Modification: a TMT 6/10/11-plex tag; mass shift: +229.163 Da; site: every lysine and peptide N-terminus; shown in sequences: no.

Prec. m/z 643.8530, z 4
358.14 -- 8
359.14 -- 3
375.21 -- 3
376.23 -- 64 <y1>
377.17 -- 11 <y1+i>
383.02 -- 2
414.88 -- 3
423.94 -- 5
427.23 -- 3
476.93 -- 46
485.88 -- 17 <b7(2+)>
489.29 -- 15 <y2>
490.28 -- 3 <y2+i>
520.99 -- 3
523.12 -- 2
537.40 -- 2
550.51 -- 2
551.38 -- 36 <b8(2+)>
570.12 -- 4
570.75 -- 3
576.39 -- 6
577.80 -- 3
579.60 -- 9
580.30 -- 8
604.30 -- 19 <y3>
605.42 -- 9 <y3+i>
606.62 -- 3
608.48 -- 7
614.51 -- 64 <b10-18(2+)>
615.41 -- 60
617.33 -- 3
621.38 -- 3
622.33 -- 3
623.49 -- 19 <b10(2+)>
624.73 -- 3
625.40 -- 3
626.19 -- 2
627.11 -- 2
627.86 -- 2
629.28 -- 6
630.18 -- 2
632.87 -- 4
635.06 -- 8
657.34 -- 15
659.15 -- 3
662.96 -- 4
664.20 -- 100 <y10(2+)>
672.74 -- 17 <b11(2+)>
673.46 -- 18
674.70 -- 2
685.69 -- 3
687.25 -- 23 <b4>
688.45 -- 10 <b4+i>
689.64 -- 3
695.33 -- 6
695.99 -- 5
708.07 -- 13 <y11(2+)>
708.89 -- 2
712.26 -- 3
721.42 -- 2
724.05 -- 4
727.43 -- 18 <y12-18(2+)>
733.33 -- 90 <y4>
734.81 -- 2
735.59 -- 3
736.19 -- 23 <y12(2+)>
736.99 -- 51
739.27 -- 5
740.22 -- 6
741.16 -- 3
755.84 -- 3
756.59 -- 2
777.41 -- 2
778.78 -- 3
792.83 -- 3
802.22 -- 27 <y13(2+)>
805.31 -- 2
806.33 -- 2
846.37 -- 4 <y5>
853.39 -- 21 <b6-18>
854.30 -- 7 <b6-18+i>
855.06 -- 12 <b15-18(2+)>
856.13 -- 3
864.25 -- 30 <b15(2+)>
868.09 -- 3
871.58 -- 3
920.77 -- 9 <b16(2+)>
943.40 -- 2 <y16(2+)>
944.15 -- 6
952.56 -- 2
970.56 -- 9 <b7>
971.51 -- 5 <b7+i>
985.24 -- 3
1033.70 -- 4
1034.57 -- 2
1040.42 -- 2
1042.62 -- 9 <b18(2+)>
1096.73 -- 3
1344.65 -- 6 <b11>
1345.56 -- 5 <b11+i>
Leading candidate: EQSLPSVMGSVPEGVLEDIK
Certainty: 99%
Calculated monoisotopic mass: 2571.3872 Da
Precursor mass error: -1.7 ppm
Matched intensity: 63%
Bond coverage: 11 of 19
Protein match: Actin-related protein 10 (ACTR10, Q9NZ32)
Residues: 192-211
Protein's organism: Homo sapiens
Measured neutral mass: 2571.383 Da
Order not shown by the fragments: E1-L4, P5-V7, P12-V15

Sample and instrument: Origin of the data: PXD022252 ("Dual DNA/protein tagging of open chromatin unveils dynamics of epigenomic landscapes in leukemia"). The sample under study is from Homo sapiens. The sample: material: nuclear lysate; extract: streptavidin enrichment of biotin-tagged chromatin proteins. Proteins were subjected to digestion with trypsin. Instrument and fragmentation method: LTQ Orbitrap, CID. Fragments were measured at unit resolution, so match them within 0.5 m/z.